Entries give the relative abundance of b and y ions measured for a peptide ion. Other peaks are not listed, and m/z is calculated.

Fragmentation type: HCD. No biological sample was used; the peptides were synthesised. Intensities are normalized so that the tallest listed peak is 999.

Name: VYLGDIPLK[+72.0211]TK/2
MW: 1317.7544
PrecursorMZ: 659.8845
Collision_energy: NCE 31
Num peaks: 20
147.113 134 y(1)
248.160 50 y(2)
263.139 846 b(2)
329.710 25 y(5)²⁺
376.223 34 b(3)
433.245 35 b(4)
448.277 190 y(3)
528.819 13 y(9)²⁺
548.271 33 b(5)
561.361 52 y(4)
610.350 15 y(10)²⁺
658.413 999 y(5)
661.356 4 b(6)
758.408 13 b(7)
771.497 223 y(6)
871.492 11 b(8)
886.524 99 y(7)
943.546 548 y(8)
1056.630 549 y(9)
1219.693 49 y(10)

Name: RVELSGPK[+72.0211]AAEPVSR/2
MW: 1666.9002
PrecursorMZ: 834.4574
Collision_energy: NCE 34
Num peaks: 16
175.119 621 y(1)
385.219 192 b(3)
458.272 999 y(4)
470.267 82 b(8)²⁺
642.351 117 y(12)²⁺
642.357 117 b(6)
939.526 101 b(8)
1026.558 122 y(9)
1081.600 165 b(10)
1083.579 206 y(10)
1170.611 130 y(11)
1210.643 971 b(11)
1283.695 222 y(12)
1412.738 97 y(13)
1493.796 98 b(14)
1511.806 187 y(14)

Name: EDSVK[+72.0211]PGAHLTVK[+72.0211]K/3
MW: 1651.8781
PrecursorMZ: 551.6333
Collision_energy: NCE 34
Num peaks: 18
147.113 193 y(1)
245.077 80 b(2)
332.109 32 b(3)
347.229 211 y(2)
399.248 53 y(6)²⁺
434.766 37 y(7)²⁺
446.297 54 y(3)
463.277 89 y(8)²⁺
511.803 999 y(9)²⁺
547.345 119 y(4)
611.861 325 y(10)²⁺
660.429 144 y(5)
704.912 11 y(12)²⁺
797.488 94 y(6)
868.525 38 y(7)
925.547 91 y(8)
1022.599 310 y(9)
1222.715 17 y(10)

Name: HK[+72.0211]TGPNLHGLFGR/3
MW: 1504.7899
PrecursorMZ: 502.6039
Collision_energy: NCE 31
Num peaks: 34
175.119 147 y(1)
232.140 62 y(2)
248.629 22 b(4)²⁺
297.156 50 b(5)²⁺
338.182 448 b(2)
343.690 501 y(6)²⁺
354.177 69 b(6)²⁺
379.209 120 y(3)
400.232 70 y(7)²⁺
410.719 42 b(7)²⁺
439.230 61 b(3)
479.249 101 b(8)²⁺
492.293 133 y(4)
496.251 113 b(4)
505.780 110 y(9)²⁺
507.759 87 b(9)²⁺
534.291 156 y(10)²⁺
549.314 999 y(5)
564.301 28 b(10)²⁺
584.815 324 y(11)²⁺
593.304 21 b(5)
637.836 4 b(11)²⁺
666.346 11 b(12)²⁺
684.873 153 y(12)²⁺
686.373 461 y(6)
707.347 276 b(6)
799.457 69 y(7)
820.431 309 b(7)
913.500 38 y(8)
957.490 1 b(8)
1010.553 19 y(9)
1014.512 3 b(9)
1067.574 31 y(10)
1168.622 7 y(11)